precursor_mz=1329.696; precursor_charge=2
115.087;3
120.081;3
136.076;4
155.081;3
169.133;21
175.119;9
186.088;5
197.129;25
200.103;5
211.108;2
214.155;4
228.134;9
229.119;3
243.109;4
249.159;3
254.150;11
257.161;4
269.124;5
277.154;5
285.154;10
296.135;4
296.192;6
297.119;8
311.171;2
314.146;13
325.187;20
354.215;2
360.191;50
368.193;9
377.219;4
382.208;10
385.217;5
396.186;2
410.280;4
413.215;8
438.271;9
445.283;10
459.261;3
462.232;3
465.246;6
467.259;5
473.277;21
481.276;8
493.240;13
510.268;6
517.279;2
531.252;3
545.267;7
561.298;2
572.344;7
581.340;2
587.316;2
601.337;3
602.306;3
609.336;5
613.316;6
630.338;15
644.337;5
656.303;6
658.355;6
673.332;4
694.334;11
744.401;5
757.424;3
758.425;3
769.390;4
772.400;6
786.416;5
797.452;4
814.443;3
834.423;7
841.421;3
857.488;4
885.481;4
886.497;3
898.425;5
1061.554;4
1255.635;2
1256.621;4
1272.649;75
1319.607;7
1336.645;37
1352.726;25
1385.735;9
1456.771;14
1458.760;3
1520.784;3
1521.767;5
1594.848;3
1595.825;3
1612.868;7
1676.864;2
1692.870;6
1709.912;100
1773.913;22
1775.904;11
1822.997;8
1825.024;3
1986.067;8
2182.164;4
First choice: VQGGAPVYLPGVAIPNGGIGFPM[+15.9949]FQR, secure
Modifications: oxidation on M23 | Molecular formula: C123H188N32O32S | Matched intensity: 49% | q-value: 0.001
Peak labels: 1709.912 y17-CH4SO; 1272.649 y12-CH4SO; 1336.645 y12; 1773.913 y17; 630.338 y5-CH4SO; 1456.771 y14-CH4SO; 493.240 b6-NH3; 694.334 y5; 285.154 b3; 175.119 y1; 1385.735 y13-CH4SO; 228.134 b2; 1822.997 y18-CH4SO; 413.215 b5; 1986.067 y19-CH4SO; 834.423 y7-CH4SO; 1612.868 y16-CH4SO; 772.400 b8; 510.268 b6; 898.425 y7; 609.336 b7; 385.217 a5; 744.401 a8; 1061.554 y10-CH4SO; 885.481 b9; 857.488 a9; 257.161 a3; 136.076 Imm-Y; 120.081 Imm-F; 581.340 a7; 396.186 b5-NH3; 211.108 b2-NH3; 1676.864 y16

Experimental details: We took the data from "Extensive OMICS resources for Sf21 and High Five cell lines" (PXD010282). Species in the dataset: Spodoptera frugiperda and Trichoplusia ni. Recorded for this sample: strain: Sf21; material: cells; extract: tryptic peptides, high pH reversed-phase prefractionated; method: MaxQuant Andromeda peak list, HCD FTMS. The enzyme used for digestion was trypsin. Peaks come from MaxQuant's processed lists, in which most multiply charged fragments are given as 1+.